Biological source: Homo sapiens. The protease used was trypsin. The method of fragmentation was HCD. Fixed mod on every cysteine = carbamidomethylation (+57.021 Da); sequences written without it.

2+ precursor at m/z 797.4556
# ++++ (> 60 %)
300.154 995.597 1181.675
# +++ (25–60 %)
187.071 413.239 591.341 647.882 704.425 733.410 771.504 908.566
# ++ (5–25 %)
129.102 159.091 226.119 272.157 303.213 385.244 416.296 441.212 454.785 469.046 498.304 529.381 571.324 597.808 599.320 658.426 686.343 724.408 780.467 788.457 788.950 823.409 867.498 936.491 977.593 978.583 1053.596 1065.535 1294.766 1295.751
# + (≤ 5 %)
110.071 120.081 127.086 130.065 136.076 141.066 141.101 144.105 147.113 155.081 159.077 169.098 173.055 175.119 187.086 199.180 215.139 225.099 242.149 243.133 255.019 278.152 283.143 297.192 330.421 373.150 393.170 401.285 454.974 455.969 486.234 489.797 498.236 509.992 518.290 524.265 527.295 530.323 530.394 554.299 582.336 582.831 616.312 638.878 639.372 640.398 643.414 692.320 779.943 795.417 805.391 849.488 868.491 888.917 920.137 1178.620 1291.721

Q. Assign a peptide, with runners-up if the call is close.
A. GEILWSHLELLRK
Probability correct: 99%
Competing matches: n/a

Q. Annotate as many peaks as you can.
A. H immonium at 110.07; y1-18 at 129.10; y1 at 147.11; a2 at 159.08; W immonium at 159.09; b2 at 187.07; internal EI-28 at 215.14; internal SH at 225.10; internal EI at 243.13; a3 at 272.16; b3 at 300.15; y2 at 303.21; a4 at 385.24; b4 at 413.24; y3 at 416.30; y7^2+ at 454.79; y8^2+ at 498.30; b9-18^2+ at 524.27; y4 at 529.38; a5 at 571.32; y9-18^2+ at 582.34; y9-17^2+ at 582.83; y9^2+ at 591.34; b5 at 599.32; y10-18^2+ at 638.88; y10-17^2+ at 639.37; y10^2+ at 647.88; y5 at 658.43; b6 at 686.34; y11^2+ at 704.43; b12^2+ at 724.41; y6 at 771.50; precursor-18^2+ at 788.46; precursor-17^2+ at 788.95; a7 at 795.42; b7-18 at 805.39; b7 at 823.41; y7 at 908.57; b8 at 936.49; y8-18 at 977.59; y8 at 995.60; b9 at 1065.54; b10 at 1178.62; y9 at 1181.68; y10 at 1294.77

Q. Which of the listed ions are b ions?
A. b2, b3, b4, b5, b6, b7, b8, b9, b10 and b12.